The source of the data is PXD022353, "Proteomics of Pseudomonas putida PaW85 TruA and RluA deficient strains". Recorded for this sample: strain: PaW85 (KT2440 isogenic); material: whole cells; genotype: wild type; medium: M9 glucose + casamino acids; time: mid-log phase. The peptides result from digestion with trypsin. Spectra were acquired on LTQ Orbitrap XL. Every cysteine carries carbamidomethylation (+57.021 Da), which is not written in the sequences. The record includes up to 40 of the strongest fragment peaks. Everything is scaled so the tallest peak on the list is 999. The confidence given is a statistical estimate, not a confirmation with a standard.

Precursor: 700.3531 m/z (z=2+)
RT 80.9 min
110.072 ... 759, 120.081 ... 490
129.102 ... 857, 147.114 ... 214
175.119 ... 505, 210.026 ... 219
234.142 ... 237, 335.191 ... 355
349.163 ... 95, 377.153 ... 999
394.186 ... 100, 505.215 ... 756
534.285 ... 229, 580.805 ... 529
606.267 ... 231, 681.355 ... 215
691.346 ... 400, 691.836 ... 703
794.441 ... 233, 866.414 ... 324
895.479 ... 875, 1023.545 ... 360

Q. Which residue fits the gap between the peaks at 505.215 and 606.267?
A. Observed 101.052, residue mass 101.048, matched to threonine (T).

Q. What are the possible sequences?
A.
1. [Gln->pyro-Glu]-QQHQTLFAQTSK	very high

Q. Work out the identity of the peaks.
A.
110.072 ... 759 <imm. H>, 120.081 ... 490 <imm. F>
129.102 ... 857 <y1-18>, 147.114 ... 214 <y1>
175.119 ... 505 <n/a>, 210.026 ... 219 <n/a>
234.142 ... 237 <y2>, 335.191 ... 355 <y3>
349.163 ... 95 <a3>, 377.153 ... 999 <b3>
394.186 ... 100 <n/a>, 505.215 ... 756 <b4>
534.285 ... 229 <y5>, 580.805 ... 529 <y10^2+>
606.267 ... 231 <b5>, 681.355 ... 215 <y6>
691.346 ... 400 <parent-18^2+>, 691.836 ... 703 <parent-17^2+>
794.441 ... 233 <y7>, 866.414 ... 324 <b7>
895.479 ... 875 <y8>, 1023.545 ... 360 <y9>

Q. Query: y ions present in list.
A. y1, y2, y3, y5, y6, y7, y8, y9 and y10.

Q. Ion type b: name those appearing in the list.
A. b3, b4, b5 and b7.

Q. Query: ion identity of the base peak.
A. m/z 377.153 represents b3, namely the first 3 residues (QQH), charge 1+.